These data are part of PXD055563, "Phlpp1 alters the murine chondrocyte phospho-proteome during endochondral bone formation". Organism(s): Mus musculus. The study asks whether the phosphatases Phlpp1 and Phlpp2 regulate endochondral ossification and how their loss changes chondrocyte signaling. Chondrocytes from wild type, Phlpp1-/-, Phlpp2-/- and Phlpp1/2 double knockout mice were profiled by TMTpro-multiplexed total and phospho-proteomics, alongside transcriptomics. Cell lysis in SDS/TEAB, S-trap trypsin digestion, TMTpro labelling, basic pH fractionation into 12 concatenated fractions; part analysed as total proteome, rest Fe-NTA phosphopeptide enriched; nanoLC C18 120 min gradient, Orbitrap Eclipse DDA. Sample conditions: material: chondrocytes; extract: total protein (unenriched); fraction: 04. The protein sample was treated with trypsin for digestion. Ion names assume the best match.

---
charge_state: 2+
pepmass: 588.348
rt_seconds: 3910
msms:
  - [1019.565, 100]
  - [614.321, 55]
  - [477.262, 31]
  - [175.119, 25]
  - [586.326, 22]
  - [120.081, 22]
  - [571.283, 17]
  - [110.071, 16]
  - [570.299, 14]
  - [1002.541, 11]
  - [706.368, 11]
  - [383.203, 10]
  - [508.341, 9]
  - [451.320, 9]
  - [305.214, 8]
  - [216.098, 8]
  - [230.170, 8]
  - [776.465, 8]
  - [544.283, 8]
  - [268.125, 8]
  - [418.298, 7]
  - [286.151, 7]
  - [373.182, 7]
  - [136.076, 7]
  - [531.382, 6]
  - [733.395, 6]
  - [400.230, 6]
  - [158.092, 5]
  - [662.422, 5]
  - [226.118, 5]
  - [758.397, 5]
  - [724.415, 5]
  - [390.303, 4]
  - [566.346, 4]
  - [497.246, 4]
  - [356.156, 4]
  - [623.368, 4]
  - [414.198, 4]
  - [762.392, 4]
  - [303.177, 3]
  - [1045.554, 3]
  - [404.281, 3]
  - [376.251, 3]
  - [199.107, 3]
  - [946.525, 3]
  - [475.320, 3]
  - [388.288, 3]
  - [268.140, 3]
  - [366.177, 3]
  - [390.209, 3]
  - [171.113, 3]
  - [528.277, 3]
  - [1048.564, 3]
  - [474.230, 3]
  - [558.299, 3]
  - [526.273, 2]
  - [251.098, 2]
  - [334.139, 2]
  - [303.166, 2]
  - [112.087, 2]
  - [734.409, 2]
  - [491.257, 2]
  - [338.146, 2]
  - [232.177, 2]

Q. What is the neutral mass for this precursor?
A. By the relation M = (m/z − 1.00728) × 2, M is 1174.681 Da.

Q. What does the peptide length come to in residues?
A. Residue count: 7.

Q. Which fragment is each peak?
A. y1 at 175.119, y3-NH3 at 383.203, intact tag at 305.214, b4 at 776.465, b1 at 418.298, y2-NH3 at 286.151, b2 at 531.382, y3 at 400.230, y1-NH3 at 158.092, b3 at 662.422, y6 at 758.397, a1 at 390.303, y4-NH3 at 497.246, y2 at 303.177, R-NH3 immonium at 112.087

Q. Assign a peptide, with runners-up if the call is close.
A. [+304.2071]-ILMNPQR
Reliability: secure, 99%